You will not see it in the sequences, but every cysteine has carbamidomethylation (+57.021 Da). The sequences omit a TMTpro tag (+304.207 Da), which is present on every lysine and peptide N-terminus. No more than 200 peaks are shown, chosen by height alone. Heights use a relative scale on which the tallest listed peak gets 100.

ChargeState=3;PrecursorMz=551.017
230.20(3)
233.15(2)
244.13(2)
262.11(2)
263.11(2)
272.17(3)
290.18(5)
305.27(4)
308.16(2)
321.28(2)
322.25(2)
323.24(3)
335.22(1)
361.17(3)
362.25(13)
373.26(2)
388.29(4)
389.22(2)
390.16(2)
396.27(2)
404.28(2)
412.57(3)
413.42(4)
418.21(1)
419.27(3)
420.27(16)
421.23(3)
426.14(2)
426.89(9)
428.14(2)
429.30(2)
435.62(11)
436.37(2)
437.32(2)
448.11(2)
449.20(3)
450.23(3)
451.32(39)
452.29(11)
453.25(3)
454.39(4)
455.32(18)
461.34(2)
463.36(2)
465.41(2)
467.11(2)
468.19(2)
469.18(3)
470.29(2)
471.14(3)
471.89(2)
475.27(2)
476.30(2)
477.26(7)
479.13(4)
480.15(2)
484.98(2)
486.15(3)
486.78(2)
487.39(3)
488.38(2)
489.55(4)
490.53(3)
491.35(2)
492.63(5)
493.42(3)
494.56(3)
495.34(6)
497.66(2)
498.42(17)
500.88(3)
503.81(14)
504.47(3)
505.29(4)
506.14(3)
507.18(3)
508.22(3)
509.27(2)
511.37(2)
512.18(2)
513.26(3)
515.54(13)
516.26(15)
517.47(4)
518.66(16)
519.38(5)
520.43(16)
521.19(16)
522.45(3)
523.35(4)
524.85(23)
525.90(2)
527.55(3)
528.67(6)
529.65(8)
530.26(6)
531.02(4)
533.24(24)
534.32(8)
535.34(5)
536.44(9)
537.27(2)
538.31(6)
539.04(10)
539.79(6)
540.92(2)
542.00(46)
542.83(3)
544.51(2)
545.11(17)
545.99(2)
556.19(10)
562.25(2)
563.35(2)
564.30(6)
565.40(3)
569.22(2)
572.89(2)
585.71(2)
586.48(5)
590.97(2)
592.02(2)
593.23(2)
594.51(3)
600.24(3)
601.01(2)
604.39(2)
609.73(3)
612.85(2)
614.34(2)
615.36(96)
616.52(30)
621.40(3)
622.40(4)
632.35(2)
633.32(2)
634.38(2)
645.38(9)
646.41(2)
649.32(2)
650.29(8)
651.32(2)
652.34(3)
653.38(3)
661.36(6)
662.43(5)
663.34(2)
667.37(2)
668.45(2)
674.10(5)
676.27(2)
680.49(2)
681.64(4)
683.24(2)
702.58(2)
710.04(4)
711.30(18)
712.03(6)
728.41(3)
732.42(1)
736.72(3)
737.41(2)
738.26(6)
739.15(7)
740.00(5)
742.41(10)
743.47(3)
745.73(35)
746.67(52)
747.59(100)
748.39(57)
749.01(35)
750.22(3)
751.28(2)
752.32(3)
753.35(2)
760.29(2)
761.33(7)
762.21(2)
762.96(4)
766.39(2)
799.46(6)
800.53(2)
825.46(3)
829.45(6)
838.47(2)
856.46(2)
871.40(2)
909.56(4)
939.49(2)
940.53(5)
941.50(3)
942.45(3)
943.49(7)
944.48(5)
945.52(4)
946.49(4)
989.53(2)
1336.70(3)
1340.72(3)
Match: DKGPPPK
How sure: good
Modifications: only the fixed ones; Formula: C57[13C]21H130N12[15N]6O19; Calculated mass: 1650.0286 Da; Share of listed intensity explained: 12%; Observed mass: 1650.029 Da
Peak identities: 451.32 y1, 455.32 b3(2+), 545.11 p-18(3+), 420.27 b1, 503.81 b4(2+), 452.29 y1 M+1, 742.41 y4, 426.89 b2(2+), 645.38 y3, 799.46 y5, 909.56 b3, 743.47 y4 M+1, 421.23 b1 M+1, 646.41 y3 M+1, 800.53 y5 M+1

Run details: Organism(s): Homo sapiens. Experimental condition: strain: HEK293; material: streptavidin pulldown of cell lysate; extract: biotinylated proteins (BASU proximity labelling, streptavidin enrichment); mixed conditions: ZIKV sfRNA-BoxB or control RNA motif, Zika virus or mock infection. Proteolysis: trypsin. Acquired on Q Exactive HF with CID. Fragments were measured at unit resolution, so match them within 0.5 m/z.